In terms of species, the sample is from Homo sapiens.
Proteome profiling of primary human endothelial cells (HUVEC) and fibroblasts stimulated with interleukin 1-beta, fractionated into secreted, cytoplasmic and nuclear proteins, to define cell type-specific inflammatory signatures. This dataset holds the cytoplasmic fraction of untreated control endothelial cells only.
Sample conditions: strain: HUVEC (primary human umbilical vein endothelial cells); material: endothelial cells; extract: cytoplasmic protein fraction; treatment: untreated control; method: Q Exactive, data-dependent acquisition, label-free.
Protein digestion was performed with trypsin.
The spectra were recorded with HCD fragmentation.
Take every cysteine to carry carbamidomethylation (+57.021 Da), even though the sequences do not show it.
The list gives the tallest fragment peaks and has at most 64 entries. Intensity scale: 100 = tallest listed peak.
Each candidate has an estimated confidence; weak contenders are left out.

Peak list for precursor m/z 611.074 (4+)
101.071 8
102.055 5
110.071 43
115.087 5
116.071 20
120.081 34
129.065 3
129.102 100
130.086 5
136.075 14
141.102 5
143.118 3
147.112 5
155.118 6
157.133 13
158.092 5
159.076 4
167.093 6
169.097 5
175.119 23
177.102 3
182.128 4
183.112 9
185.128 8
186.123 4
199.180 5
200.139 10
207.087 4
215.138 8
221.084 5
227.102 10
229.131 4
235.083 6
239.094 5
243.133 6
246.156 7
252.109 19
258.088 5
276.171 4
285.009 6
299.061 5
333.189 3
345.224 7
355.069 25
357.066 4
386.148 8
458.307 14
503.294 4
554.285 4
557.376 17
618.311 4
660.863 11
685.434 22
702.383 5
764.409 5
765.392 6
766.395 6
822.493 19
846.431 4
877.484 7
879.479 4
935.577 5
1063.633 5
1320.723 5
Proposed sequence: KALEEAGFKM[Oxidation]PCQLHQVIVAR
Probability: 0.99
Mods: oxidation on M10; Formula: C107H177N31O30S2; Intensity explained: 43%; Protein's organism: Homo sapiens; Neutral mass: 2440.267 Da
Marked peaks:
175.119,y1
246.156,y2
345.224,y3
458.307,y4
557.376,y5
685.434,y6
822.493,y7
935.577,y8
1063.633,y9
1320.723,y11
660.863,y11²⁺
200.139,b2
846.431,b8
158.092,y1-NH3
229.131,y2-NH3
182.128,b2-H2O
183.112,b2-NH3
554.285,b5-NH3
333.189,GFK internal
386.148,PCQ internal
101.071,imm(Q)
102.055,imm(E)
110.071,imm(H)
120.081,imm(F)